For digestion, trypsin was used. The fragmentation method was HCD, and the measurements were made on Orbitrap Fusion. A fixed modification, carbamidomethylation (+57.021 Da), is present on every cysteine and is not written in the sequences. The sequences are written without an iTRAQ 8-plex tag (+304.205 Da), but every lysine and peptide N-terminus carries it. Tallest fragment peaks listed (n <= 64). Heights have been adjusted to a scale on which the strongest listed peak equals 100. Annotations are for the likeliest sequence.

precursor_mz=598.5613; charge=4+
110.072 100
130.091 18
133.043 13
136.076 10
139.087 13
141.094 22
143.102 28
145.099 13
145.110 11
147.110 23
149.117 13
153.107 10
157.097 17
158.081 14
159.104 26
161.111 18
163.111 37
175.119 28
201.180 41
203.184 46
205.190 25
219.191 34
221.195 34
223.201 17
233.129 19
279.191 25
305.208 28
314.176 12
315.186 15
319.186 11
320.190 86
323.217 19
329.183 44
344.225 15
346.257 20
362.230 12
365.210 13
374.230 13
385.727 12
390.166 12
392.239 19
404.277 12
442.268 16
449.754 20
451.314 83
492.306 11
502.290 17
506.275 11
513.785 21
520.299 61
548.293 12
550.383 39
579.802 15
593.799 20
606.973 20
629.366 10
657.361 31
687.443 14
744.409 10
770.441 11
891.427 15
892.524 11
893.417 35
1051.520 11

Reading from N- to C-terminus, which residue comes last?
Lysine (K).

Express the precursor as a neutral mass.
The expression (m/z − 1.00728) × 4 evaluates to 2390.216 Da.

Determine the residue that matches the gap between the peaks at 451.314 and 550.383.
Delta = 99.069; match: valine (V) (residue mass 99.068).

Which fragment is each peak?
{"451.314": "y1", "550.383": "y2", "687.443": "y3", "344.225": "y3 2+", "392.239": "b1", "520.299": "b2", "657.361": "b3", "329.183": "b3 2+", "770.441": "b4", "385.727": "b4 2+", "449.754": "b5 2+", "513.785": "b6 2+", "593.799": "b7 2+", "502.290": "b2-H2O", "492.306": "a2", "629.366": "a3", "390.166": "int. PYE", "110.072": "immonium H", "133.043": "immonium C(cam)", "136.076": "immonium Y"}

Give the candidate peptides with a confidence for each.
- SQHLQQCPYEEHVK (99%)

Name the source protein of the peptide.
Albumin (ALB, P08835), residues 52 to 65; the same sequence is also encoded elsewhere (other genes: 25).